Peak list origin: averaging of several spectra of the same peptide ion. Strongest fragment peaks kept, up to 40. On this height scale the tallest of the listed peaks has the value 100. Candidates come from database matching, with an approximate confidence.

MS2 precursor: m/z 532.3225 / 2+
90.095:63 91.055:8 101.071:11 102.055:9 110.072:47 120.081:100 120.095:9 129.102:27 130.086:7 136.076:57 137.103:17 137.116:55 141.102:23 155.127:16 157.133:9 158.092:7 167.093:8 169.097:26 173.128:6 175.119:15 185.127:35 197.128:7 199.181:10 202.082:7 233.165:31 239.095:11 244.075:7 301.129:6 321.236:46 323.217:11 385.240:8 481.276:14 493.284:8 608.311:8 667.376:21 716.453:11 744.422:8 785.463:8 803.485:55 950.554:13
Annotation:
| m/z | ion |
|---|---|
| 120.081 | imm F |
| 137.116 | y(1)-H2O |
| 155.127 | y(1) |
| 233.165 | a(2) |
| 323.217 | y(3) |
| 481.276 | int(SNLR(+10)) |
| 716.453 | y(6) |
| 803.485 | y(7) |
| 950.554 | y(8) |
Top candidate: LFSNLR(+10)PAK(+8)
Est. probability: 99%
Next best: nothing close
Chemical formula: C36[13C]12H80N8[15N]6O12
Monoisotopic mass: 1062.6305 Da
Share of listed intensity explained: 36%
Bonds covered: 5 of 8
Protein: 3-isopropylmalate dehydrogenase (leuB, P30125)
Organism: Escherichia coli

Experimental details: The sample was prepared from Escherichia coli. The spectra were recorded with HCD fragmentation.